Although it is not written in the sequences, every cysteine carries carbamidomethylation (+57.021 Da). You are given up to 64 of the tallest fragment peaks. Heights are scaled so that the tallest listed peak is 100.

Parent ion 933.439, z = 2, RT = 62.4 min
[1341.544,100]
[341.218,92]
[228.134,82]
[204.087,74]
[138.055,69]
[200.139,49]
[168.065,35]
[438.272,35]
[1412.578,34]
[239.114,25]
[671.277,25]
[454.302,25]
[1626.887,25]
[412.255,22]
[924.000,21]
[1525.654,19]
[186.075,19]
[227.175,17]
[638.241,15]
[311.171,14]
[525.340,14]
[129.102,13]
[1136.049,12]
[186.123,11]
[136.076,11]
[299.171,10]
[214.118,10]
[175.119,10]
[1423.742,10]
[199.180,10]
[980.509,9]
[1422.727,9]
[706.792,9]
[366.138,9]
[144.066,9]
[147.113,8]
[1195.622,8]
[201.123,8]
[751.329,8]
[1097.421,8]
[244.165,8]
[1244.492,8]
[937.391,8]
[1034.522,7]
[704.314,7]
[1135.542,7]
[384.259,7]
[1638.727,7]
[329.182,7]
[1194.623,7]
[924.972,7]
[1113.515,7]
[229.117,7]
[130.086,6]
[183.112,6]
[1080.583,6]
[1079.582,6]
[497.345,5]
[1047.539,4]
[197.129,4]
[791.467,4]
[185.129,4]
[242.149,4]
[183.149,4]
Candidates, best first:
1. NIILAPFCGEISCEDK | 0.99
PTMs: only the fixed ones
Chemical formula: C80H128N20O27S2
Theoretical neutral mass: 1864.8699 Da
Bond coverage: 10 of 15
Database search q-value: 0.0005
From protein: Bifunctional glutamate/proline--tRNA ligase (PSYICH_LOCUS12295, A0A9P0GDY6)
Protein's organism: Psylliodes chrysocephalus
Measured neutral mass: 1864.863 Da
Order not shown by the fragments: N1-I2, G9-E10, S12-D15
Explained peaks: 129.102 is y1-H2O+, 130.086 is y1-NH3+, 147.113 is y1+, 183.112 is int(IS-H2O), 185.129 is int(LA), 199.180 is int(II-CO), 200.139 is a2+, 201.123 is int(IS), 227.175 is int(II), 228.134 is b2+, 341.218 is b3+, 454.302 is b4+, 497.345 is a5+, 525.340 is b5+, 638.241 is y5+, 671.277 is y11++, 706.792 is y12++, 751.329 is y6+, 937.391 is y8+, 1097.421 is y9+, 1244.492 is y10+, 1341.544 is y11+, 1412.578 is y12+, 1525.654 is y13+

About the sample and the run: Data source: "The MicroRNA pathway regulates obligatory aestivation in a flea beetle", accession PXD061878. Biological source: Psylliodes chrysocephalus. The sample: material: whole body, adult females (pool of 4). Protein digestion was performed with trypsin. Acquisition details: instrument Q Exactive, fragmentation HCD.